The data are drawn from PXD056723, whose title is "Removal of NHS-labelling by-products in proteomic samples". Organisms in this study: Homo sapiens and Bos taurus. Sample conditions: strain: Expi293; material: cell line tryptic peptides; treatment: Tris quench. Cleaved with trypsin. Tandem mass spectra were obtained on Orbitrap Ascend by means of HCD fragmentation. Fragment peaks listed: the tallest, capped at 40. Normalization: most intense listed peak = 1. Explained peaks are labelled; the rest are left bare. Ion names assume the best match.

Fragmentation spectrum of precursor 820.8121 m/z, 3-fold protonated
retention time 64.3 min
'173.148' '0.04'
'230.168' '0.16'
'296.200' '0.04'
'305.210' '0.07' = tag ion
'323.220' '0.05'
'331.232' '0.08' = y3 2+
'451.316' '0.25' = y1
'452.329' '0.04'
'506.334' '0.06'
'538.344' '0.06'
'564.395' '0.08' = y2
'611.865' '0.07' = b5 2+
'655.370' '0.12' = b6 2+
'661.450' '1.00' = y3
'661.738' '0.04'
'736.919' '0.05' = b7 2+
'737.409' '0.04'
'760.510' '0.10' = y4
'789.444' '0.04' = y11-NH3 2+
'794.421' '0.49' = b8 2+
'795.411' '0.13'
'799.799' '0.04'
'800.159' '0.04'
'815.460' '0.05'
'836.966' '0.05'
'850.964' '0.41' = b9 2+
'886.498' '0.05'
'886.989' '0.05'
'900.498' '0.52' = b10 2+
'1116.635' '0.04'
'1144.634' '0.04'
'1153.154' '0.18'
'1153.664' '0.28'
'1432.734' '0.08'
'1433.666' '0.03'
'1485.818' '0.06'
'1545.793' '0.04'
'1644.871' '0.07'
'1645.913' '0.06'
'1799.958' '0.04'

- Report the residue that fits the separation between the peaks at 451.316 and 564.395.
  A gap of 113.079 fits leucine or isoleucine (L/I), residue mass 113.084.

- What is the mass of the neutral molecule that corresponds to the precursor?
  The calculation (m/z − 1.00728) × 3 returns 2459.414 Da.

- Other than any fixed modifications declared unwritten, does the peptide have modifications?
  Yes. Mods: a TMTpro tag on the N-terminus, a TMTpro tag on K2 and a TMTpro tag on K13.

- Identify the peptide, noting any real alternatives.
  [+304.2071]-EK[+304.2071]ENLSYDLVPLK[+304.2071] (very high)